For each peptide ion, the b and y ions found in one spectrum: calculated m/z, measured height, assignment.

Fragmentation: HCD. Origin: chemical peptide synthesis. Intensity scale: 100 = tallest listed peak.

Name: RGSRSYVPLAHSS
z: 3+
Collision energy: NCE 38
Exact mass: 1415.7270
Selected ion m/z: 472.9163
mz;Abund %;assignment
106.050;3;y1
193.082;9;y2
229.135;4;b4^2+
272.651;3;b5^2+
301.162;1;b3
306.161;1;y6^2+
330.141;7;y3
354.183;6;b6^2+
401.178;1;y4
403.717;31;b7^2+
452.243;28;b8^2+
457.263;1;b4
508.785;93;b9^2+
544.295;100;b5
544.304;100;b10^2+
611.315;2;y6
612.833;2;b11^2+
806.427;2;b7
903.480;1;b8
1016.564;2;b9
1087.601;2;b10
//

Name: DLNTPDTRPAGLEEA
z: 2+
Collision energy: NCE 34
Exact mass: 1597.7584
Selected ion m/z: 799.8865
mz;Abund %;assignment
219.098;4;y2
229.118;42;b2
343.161;31;b3
348.140;2;y3
444.209;19;b4
461.224;1;y4
578.286;7;y11^2+
589.283;1;y6
686.336;12;y7
842.437;5;y8
913.437;7;b8
943.484;79;y9
1058.511;9;y10
1081.527;2;b10
1138.549;6;b11
1155.564;100;y11
1251.633;4;b12
1256.612;11;y12
1370.655;3;y13
1380.675;2;b13
//

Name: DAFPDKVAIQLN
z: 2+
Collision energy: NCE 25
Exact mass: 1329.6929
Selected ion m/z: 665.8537
mz;Abund %;assignment
133.061;89;y1
187.071;36;b2
246.145;92;y2
334.140;74;b3
374.203;40;y3
479.256;20;b9^2+
487.287;7;y4
499.287;52;y9^2+
543.285;98;b10^2+
572.822;45;y10^2+
599.827;26;b11^2+
773.383;57;b7
844.420;88;b8
900.515;12;y8
957.504;80;b9
997.568;95;y9
1085.563;100;b10
1198.647;15;b11
//